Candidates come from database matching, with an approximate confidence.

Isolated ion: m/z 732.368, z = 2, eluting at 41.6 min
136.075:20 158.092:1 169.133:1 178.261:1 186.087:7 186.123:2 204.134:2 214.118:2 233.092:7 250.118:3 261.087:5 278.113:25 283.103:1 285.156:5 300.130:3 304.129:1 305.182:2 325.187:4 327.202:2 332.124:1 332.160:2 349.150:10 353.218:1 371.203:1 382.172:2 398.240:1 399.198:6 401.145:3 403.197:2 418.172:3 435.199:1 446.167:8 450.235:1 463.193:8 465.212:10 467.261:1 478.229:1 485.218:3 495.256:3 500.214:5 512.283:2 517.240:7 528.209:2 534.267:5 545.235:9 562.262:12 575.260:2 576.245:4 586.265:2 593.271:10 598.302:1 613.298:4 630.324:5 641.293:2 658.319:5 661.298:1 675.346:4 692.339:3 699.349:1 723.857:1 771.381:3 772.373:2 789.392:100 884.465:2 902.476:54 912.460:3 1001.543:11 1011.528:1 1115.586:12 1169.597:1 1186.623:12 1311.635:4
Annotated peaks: 204.13 = y2, 305.18 = y3, 465.21 = y4, 593.27 = y5, 692.34 = y6, 789.39 = y7, 902.48 = y8, 1001.54 = y9, 1115.59 = y10, 1186.62 = y11, 278.11 = b2, 349.15 = b3, 463.19 = b4, 562.26 = b5, 675.35 = b6, 186.12 = y2-H2O, 575.26 = y5-H2O, 576.25 = y5-NH3, 771.38 = y7-H2O, 884.47 = y8-H2O, 1169.60 = y11-NH3, 261.09 = b2-NH3, 332.12 = b3-NH3, 446.17 = b4-NH3, 545.24 = b5-NH3, 658.32 = b6-NH3, 250.12 = a2, 435.20 = a4, 534.27 = a5, 723.86 = precursor-NH3++, 158.09 = internal-NA-CO, 186.09 = internal-NA, 214.12 = internal-NV, 285.16 = internal-ANV, 300.13 = internal-NAN, 325.19 = internal-PVQ, 327.20 = internal-NVL, 398.24 = internal-ANVL, 399.20 = internal-NANV, 485.22 = internal-PVQC[Carbamidomethyl], 586.27 = internal-PVQC[Carbamidomethyl]T, 136.08 = immonium Y
Leading candidate: YNANVLPVQC[Carbamidomethyl]TGK
Reliability: firm
Mods: carbamidomethylation on C10
Formula: C63H102N18O20S
Share of listed intensity explained: 84%
Cleavages seen: 10 of 12
From protein: Sodium/potassium-transporting ATPase subunit beta (ATP1B1, A0A096MRZ6)
Neutral mass: 1462.721 Da
Order not fixed by the main ion series: Y1-N2, G12-K13

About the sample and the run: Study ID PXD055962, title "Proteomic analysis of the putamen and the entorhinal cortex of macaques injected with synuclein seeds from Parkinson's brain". Recorded for this sample: organism: Papio (baboon). Proteolysis was carried out with trypsin. Fragmentation: HCD; instrument: Orbitrap Fusion Lumos.